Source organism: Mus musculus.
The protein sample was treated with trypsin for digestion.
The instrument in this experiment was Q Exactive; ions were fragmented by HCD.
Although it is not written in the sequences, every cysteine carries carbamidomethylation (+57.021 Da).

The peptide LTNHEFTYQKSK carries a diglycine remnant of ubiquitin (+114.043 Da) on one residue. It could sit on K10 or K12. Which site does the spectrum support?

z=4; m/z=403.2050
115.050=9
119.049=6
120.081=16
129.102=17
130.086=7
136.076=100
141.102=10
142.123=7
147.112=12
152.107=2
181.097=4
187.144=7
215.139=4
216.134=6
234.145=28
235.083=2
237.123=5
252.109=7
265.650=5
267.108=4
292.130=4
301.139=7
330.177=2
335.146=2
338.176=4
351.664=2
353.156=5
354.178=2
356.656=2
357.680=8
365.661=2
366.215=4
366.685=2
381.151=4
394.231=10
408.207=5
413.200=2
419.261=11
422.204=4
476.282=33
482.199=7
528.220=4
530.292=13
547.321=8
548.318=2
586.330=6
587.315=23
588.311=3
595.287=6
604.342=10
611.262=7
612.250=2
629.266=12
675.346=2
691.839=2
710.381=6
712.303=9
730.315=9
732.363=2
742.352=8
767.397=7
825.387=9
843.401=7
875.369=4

The modification sits at K10, so the peptide is LTNHEFTYQK(gg)SK. Ion evidence (y1+ at 147.112 and y2+ at 234.145) fits K10, not K12.

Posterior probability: 0.99
Peak assignments:
y1+ +K	147.112
y2+ +S	234.145
y3+ +K(gg)	476.282
y4+ +Q	604.342
y5+ +Y	767.397
b2+ +LT	215.139
b5+ +NHE	595.287
b6+ +F	742.352
b7+ +T	843.401
b7++	422.204
y1-H2O+	129.102
y1-NH3+	130.086
y2-H2O+	216.134
y4-H2O+	586.330
y4-NH3+	587.315
b7-H2O+	825.387
b7-H2O++	413.200
a2+	187.144
internal NH	252.109
internal HE	267.108
internal YQ	292.130
internal K(gg)S	330.177
internal TNH-H2O	335.146
internal TNH	353.156
internal NHE	381.151
internal TNHE	482.199
internal NHEF	528.220
Imm-F	120.081
Imm-Y	136.076